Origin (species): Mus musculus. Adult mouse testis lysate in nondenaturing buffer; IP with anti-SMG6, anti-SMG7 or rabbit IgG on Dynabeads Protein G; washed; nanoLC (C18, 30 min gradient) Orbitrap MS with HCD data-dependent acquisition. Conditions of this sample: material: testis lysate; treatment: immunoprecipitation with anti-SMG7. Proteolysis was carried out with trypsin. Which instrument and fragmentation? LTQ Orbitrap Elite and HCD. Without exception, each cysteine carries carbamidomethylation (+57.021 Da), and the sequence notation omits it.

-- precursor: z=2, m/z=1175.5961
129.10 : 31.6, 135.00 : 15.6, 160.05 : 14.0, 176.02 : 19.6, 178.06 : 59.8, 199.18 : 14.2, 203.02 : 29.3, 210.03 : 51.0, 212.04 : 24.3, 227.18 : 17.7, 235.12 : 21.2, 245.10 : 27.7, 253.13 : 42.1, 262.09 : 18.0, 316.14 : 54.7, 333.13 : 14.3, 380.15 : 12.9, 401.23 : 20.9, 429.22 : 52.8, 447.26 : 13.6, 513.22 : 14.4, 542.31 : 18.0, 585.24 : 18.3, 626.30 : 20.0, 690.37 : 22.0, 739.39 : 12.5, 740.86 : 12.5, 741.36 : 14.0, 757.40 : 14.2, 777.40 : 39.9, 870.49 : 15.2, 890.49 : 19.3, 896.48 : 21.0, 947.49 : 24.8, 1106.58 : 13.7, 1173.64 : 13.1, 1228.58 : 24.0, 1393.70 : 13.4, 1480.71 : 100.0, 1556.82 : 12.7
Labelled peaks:
253.13,y2
896.48,y8
1480.71,y13
740.86,y13(2+)
227.18,b2
757.40,b7
870.49,b8
235.12,y2-H2O
739.39,b7-H2O
199.18,a2
316.14,internal PM[+15.9949]A
429.22,internal PM[+15.9949]AL
585.24,internal PPCTE
741.36,y13(2+) M+1
Best match: LLSQPM[+15.9949]ALPPCTEPTFQGLPH
Confidence: fairly high
Modifications: oxidation on M6
Theoretical neutral mass: 2349.1497 Da
Precursor mass error: +11.9 ppm
Intensity explained: 41%
Bonds covered: 5 of 20
Neutral mass: 2349.178 Da